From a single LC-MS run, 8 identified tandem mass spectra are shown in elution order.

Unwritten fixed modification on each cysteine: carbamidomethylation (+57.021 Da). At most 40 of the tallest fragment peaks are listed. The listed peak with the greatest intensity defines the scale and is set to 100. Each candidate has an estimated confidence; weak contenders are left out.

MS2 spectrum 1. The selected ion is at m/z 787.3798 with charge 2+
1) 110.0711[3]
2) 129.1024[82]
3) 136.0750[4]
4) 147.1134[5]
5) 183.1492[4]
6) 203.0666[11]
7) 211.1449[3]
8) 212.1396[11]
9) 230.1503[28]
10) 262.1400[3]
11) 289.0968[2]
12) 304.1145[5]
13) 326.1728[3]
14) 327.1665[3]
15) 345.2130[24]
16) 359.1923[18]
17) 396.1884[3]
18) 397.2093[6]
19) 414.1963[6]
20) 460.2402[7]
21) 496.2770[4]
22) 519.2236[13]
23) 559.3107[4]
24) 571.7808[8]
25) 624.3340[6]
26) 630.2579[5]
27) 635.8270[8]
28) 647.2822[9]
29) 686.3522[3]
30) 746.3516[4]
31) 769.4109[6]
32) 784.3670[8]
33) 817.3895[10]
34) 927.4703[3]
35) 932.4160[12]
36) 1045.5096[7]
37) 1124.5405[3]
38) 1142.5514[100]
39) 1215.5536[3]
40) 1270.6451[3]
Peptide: SDTKPLDAVQCPDK (confidence 0.99)
Annotation: 129.1024 -> y1-H2O+; 147.1134 -> y1+; 183.1492 -> internal-PL-CO; 203.0666 -> b2+; 211.1449 -> internal-PL; 212.1396 -> internal-TK-H2O; 230.1503 -> internal-TK; 262.1400 -> y2+; 289.0968 -> internal-QC; 304.1145 -> b3+; 326.1728 -> internal-PLD; 359.1923 -> y3+; 397.2093 -> internal-PLDA; 414.1963 -> b4-H2O+; 496.2770 -> internal-PLDAV; 519.2236 -> y4+; 571.7808 -> y10++; 624.3340 -> b6-H2O+; 630.2579 -> y5-NH3+; 635.8270 -> y11++; 647.2822 -> y5+; 686.3522 -> y12++; 746.3516 -> y6+; 817.3895 -> y7+; 932.4160 -> y8+; 1124.5405 -> y10-H2O+; 1142.5514 -> y10+; 1270.6451 -> y11+

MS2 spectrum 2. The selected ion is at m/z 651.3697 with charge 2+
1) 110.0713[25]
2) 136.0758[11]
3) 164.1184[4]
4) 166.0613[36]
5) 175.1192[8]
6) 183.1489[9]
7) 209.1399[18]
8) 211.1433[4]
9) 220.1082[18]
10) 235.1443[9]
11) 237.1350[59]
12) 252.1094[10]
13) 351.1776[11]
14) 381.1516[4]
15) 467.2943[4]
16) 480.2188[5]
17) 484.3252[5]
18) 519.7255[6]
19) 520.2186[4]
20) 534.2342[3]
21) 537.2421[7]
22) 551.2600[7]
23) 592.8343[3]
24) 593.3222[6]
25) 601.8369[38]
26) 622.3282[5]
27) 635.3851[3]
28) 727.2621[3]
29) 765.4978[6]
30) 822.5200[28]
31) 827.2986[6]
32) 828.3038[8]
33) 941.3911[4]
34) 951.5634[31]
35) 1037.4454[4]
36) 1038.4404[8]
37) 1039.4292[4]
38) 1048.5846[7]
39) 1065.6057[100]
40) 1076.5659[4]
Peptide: VHNEGLPAPIVR (confidence 0.99)
Annotation: 110.0713 -> Imm-H; 175.1192 -> y1+; 183.1489 -> internal-LP-CO; 209.1399 -> a2+; 211.1433 -> internal-LP; 237.1350 -> b2+; 252.1094 -> internal-HN; 351.1776 -> b3+; 381.1516 -> internal-HNE; 467.2943 -> y4-NH3+; 480.2188 -> b4+; 484.3252 -> y4+; 520.2186 -> b5-NH3+; 537.2421 -> b5+; 592.8343 -> y11-H2O++; 593.3222 -> y11-NH3++; 601.8369 -> y11++; 635.3851 -> y6-NH3+; 765.4978 -> y7+; 822.5200 -> y8+; 951.5634 -> y9+; 1048.5846 -> y10-NH3+; 1065.6057 -> y10+

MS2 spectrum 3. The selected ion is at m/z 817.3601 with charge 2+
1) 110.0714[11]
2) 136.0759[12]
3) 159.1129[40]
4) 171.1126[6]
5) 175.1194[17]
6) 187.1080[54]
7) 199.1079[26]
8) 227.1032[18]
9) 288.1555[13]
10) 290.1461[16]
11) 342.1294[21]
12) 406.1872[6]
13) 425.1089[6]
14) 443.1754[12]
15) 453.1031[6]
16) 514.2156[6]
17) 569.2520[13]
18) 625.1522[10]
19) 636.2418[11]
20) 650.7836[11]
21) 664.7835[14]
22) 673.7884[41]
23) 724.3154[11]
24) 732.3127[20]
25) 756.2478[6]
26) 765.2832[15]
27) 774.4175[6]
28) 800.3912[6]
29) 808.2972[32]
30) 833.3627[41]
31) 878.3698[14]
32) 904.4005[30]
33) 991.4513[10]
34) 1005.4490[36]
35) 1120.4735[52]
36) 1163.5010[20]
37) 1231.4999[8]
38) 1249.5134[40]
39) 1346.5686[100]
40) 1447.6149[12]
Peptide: SVTPEDTATYYCAR (confidence 0.99)
Annotation: 136.0759 -> Imm-Y; 159.1129 -> a2+; 171.1126 -> internal-TP-CO; 175.1194 -> y1+; 187.1080 -> b2+; 199.1079 -> internal-TP; 227.1032 -> internal-PE; 288.1555 -> b3+; 342.1294 -> internal-PED; 406.1872 -> y3+; 443.1754 -> internal-TPED; 514.2156 -> internal-PEDTA; 569.2520 -> y4+; 664.7835 -> y11-H2O++; 673.7884 -> y11++; 724.3154 -> y12++; 732.3127 -> y5+; 833.3627 -> y6+; 904.4005 -> y7+; 1005.4490 -> y8+; 1120.4735 -> y9+; 1231.4999 -> y10-H2O+; 1249.5134 -> y10+; 1346.5686 -> y11+; 1447.6149 -> y12+

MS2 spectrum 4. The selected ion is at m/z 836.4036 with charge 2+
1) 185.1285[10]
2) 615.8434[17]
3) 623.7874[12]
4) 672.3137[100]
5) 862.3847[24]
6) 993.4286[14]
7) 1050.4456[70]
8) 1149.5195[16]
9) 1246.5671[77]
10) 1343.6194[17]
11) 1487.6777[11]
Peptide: LASGPPVGMGNVECGAR (confidence 0.90)
Annotation: 185.1285 -> b2+; 623.7874 -> y12++; 672.3137 -> y13++; 862.3847 -> y8+; 993.4286 -> y9+; 1050.4456 -> y10+; 1149.5195 -> y11+; 1246.5671 -> y12+; 1343.6194 -> y13+; 1487.6777 -> y15+

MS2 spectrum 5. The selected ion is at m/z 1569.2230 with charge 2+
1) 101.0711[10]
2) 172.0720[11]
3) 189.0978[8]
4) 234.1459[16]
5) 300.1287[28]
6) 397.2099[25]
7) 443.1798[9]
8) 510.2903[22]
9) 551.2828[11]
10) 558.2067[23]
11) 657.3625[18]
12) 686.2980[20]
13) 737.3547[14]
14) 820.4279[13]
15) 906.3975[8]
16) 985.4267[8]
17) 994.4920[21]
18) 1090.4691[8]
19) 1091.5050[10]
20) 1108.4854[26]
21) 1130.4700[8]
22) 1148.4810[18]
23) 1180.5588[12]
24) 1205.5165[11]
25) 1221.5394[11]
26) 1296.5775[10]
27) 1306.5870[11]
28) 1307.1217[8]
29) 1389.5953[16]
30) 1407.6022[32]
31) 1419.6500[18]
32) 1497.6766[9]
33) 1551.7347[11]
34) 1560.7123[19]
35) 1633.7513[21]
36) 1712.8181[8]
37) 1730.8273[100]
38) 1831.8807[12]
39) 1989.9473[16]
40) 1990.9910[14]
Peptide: NGQPESEDKYGTTPPQLDADSSYFLYSK (confidence 0.90)
Annotation: 101.0711 -> Imm-Q; 172.0720 -> b2+; 234.1459 -> y2+; 300.1287 -> b3+; 397.2099 -> y3+; 443.1798 -> internal-PESE; 510.2903 -> y4+; 551.2828 -> internal-PPQLD; 558.2067 -> internal-PESED; 657.3625 -> y5+; 686.2980 -> internal-PESEDK; 820.4279 -> y6+; 985.4267 -> b9+; 994.4920 -> y8+; 1091.5050 -> y9-H2O+; 1130.4700 -> b10-H2O+; 1148.4810 -> b10+; 1180.5588 -> y10+; 1205.5165 -> b11+; 1306.5870 -> y23++; 1389.5953 -> b13-H2O+; 1407.6022 -> b13+; 1419.6500 -> y25++; 1560.7123 -> precursor-NH3++; 1633.7513 -> y14+; 1712.8181 -> y15-H2O+; 1730.8273 -> y15+; 1831.8807 -> y16+; 1989.9473 -> y18+

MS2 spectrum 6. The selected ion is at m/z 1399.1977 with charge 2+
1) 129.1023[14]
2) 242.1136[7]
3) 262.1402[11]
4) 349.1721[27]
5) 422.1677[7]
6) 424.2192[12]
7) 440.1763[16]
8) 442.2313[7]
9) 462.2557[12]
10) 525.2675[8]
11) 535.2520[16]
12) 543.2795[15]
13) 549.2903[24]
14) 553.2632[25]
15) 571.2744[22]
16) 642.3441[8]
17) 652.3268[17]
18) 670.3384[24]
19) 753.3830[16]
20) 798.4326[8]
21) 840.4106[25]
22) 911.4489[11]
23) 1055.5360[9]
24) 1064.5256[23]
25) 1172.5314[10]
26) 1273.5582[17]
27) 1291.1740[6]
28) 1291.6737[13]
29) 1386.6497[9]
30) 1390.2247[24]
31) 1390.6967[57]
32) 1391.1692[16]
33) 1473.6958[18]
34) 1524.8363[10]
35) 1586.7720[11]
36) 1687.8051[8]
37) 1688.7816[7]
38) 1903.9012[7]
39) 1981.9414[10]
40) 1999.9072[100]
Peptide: ESGPSLVKPSQTLSLTCTASGFSLSDK (confidence 0.99)
Annotation: 129.1023 -> y1-H2O+; 242.1136 -> internal-SGP; 262.1402 -> y2+; 349.1721 -> y3+; 440.1763 -> b5-H2O+; 462.2557 -> y4+; 543.2795 -> a6+; 549.2903 -> y5+; 553.2632 -> b6-H2O+; 571.2744 -> b6+; 642.3441 -> a7+; 652.3268 -> b7-H2O+; 670.3384 -> b7+; 753.3830 -> y7+; 798.4326 -> b8+; 840.4106 -> y8+; 911.4489 -> y9+; 1055.5360 -> y20-H2O++; 1064.5256 -> y20++; 1172.5314 -> y11+; 1273.5582 -> y12+; 1291.1740 -> y25++; 1291.6737 -> y25++ iso1; 1386.6497 -> y13+; 1390.6967 -> precursor-NH3++; 1473.6958 -> y14+; 1524.8363 -> b15+; 1586.7720 -> y15+; 1687.8051 -> y16+; 1981.9414 -> y19-H2O+

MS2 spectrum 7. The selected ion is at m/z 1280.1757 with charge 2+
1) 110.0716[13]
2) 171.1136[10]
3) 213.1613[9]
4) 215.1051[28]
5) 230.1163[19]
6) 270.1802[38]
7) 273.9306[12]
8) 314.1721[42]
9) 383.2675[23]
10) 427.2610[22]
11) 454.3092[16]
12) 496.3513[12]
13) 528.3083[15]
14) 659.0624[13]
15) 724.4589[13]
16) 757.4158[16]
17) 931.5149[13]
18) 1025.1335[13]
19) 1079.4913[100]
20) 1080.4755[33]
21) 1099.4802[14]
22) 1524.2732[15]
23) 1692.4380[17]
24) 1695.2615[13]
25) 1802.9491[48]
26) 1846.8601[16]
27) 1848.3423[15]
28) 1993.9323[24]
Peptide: DVVLTQTPLSLSIIPGEMASISCK (confidence 0.90)
Annotation: 213.1613 -> internal-VL; 215.1051 -> b2+; 230.1163 -> internal-TQ; 314.1721 -> b3+; 427.2610 -> b4+; 528.3083 -> b5+; 757.4158 -> b7+; 1079.4913 -> y10+; 1802.9491 -> y17+

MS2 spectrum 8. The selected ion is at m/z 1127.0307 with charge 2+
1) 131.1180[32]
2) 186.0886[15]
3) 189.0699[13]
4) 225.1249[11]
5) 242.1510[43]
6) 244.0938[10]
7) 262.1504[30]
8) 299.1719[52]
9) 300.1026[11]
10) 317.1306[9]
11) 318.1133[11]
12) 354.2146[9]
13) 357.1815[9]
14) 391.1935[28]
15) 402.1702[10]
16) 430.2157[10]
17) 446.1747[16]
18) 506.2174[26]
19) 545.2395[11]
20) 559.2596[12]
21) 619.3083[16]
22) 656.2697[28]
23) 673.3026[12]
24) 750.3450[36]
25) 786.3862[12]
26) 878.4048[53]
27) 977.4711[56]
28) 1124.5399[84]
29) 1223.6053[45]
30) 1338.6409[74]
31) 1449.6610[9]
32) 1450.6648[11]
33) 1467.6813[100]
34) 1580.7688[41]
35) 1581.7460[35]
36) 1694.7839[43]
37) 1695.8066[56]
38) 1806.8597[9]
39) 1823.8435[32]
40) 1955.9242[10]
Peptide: LQGMENLEDVFVQMLDESR (confidence 0.99)
Annotation: 186.0886 -> internal-QG; 189.0699 -> internal-GM; 225.1249 -> b2-NH3+; 242.1510 -> b2+; 244.0938 -> internal-EN; 262.1504 -> y2+; 299.1719 -> b3+; 300.1026 -> internal-GME-H2O; 317.1306 -> internal-QGM; 318.1133 -> internal-GME; 391.1935 -> y3+; 430.2157 -> b4+; 446.1747 -> internal-QGME; 506.2174 -> y4+; 559.2596 -> b5+; 619.3083 -> y5+; 656.2697 -> b6-NH3+; 673.3026 -> b6+; 750.3450 -> y6+; 786.3862 -> b7+; 878.4048 -> y7+; 977.4711 -> y8+; 1124.5399 -> y9+; 1223.6053 -> y10+; 1338.6409 -> y11+; 1449.6610 -> y12-H2O+; 1450.6648 -> y12-NH3+; 1467.6813 -> y12+; 1580.7688 -> y13+; 1694.7839 -> y14+; 1823.8435 -> y15+

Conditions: Peptides were generated by digestion with trypsin. The peptides were measured on LTQ Orbitrap Elite.